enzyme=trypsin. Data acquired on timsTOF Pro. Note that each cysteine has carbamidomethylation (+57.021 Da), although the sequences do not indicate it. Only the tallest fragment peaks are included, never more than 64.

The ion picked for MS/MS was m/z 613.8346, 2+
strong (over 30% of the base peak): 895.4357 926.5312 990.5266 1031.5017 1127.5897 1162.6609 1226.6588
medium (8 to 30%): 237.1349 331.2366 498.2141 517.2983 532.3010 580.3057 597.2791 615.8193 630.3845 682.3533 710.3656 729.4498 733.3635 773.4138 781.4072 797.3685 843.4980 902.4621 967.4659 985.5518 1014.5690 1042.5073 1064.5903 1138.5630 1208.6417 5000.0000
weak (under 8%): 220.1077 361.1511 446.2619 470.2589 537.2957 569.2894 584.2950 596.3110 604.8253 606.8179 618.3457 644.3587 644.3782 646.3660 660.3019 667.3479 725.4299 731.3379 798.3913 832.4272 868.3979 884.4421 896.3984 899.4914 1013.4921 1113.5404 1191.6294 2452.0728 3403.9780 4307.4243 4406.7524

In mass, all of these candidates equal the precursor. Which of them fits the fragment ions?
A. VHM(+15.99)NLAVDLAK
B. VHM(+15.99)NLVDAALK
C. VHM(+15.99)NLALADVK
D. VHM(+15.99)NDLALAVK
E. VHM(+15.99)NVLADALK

E, peptide VHM(+15.99)NVLADALK. For the b and y ions, the match counts are 9 for A, 10 for B, 6 for C, 7 for D and 14 for E.

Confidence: very high
Annotated peaks: 237.1349 is b2 | 331.2366 is y3 | 446.2619 is y4 | 498.2141 is b4 | 517.2983 is y5 | 569.2894 is a5 | 597.2791 is b5 | 604.8253 is precursor-H2O²⁺ | 630.3845 is y6 | 646.3660 is b6-CH4SO | 710.3656 is b6 | 729.4498 is y7 | 781.4072 is b7 | 832.4272 is b8-CH4SO | 843.4980 is y8 | 926.5312 is y9-CH4SO | 967.4659 is b9 | 990.5266 is y9 | 1127.5897 is y10 | 1226.6588 is precursor